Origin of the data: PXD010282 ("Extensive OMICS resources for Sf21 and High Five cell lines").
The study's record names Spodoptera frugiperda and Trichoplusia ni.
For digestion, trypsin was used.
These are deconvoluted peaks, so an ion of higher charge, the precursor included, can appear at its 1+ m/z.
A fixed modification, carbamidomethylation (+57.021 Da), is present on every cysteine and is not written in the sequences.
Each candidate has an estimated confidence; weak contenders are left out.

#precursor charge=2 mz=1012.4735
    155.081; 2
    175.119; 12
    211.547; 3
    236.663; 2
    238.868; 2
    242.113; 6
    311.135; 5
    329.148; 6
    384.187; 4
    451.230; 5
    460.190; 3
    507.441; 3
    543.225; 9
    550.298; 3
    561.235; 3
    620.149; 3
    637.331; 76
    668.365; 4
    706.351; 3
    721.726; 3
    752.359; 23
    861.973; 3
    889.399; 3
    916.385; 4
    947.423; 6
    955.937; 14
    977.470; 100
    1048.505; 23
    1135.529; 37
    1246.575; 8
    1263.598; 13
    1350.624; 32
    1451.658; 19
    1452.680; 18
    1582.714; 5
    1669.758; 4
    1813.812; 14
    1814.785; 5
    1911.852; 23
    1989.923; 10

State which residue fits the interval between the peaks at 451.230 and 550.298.
Between the peaks lies a gap of 99.068, matching valine (V), for which the residue mass is 99.068.

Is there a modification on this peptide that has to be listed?
Yes, the following: deamidation on N14.

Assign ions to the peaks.
175.119 (y1), 451.230 (y3), 550.298 (y4), 637.331 (y5), 752.359 (y6), 977.470 (y8), 1048.505 (y9), 1135.529 (y10), 1263.598 (y11), 1350.624 (y12), 1451.658 (y13), 1582.714 (y14), 1669.758 (y15), 1813.812 (y17), 955.937 (y18++), 889.399 (b9), 1246.575 (y11-NH3), 947.423 (y18-NH3++), 155.081 (int PG), 242.113 (int PGS), 329.148 (int PGSS), 384.187 (int QSAP), 561.235 (int PGSSMT)

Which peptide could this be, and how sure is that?
IPGSSMTSQSAPQN[Deamidated]SVFER [0.99]

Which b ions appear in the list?
b9.

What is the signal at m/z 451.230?
The peak at m/z 451.230 is the ion y3, which here means the last 3 residues (FER), charge 1+.

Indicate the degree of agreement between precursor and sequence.
Since the calculated m/z is 1012.4731, the error works out to +0.4 ppm.

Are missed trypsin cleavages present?
None present.